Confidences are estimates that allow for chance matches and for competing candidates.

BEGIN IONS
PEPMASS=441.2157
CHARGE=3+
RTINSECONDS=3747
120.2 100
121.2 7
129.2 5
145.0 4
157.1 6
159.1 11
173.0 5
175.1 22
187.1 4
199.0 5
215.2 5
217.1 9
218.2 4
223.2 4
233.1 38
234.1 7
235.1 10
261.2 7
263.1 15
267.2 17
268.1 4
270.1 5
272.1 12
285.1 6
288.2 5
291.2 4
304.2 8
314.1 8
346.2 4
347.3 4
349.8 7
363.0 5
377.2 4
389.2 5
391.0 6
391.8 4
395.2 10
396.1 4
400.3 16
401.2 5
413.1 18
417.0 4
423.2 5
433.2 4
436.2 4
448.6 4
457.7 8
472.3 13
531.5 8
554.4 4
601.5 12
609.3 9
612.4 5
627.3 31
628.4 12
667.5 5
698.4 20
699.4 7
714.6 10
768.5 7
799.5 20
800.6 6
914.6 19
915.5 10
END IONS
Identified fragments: 120.2 Imm-F, 159.1 Imm-W, 175.1 y1+, 233.1 a2+, 261.2 b2+, 267.2 y6+++, 304.2 y2+, 349.8 y5++, 400.3 y6++, 457.7 y7++, 531.5 y8++, 609.3 y4-H2O+, 627.3 y4+, 628.4 y4+ 13C, 698.4 y5+, 699.4 y5+ 13C, 799.5 y6+, 800.6 y6+ 13C, 914.6 y7+, 915.5 y7+ 13C
Likeliest peptide: LFFDTAWHER - 0.99
Modifications: none; Chemical formula: C63H84N16O16; Calculated monoisotopic mass: 1320.6251 Da; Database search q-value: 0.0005; Stretches of unproven order: L1-F2, W7-H8

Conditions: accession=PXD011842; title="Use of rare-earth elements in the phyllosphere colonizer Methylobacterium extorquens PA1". In terms of species, the sample is from Methylorubrum extorquens PA1. Conditions of this sample: strain: PA1; material: bacterial cells. Digest: trypsin. Fragment spectra were generated by HCD and measured on Orbitrap Fusion. Expect fragment mass errors of up to 0.5 m/z.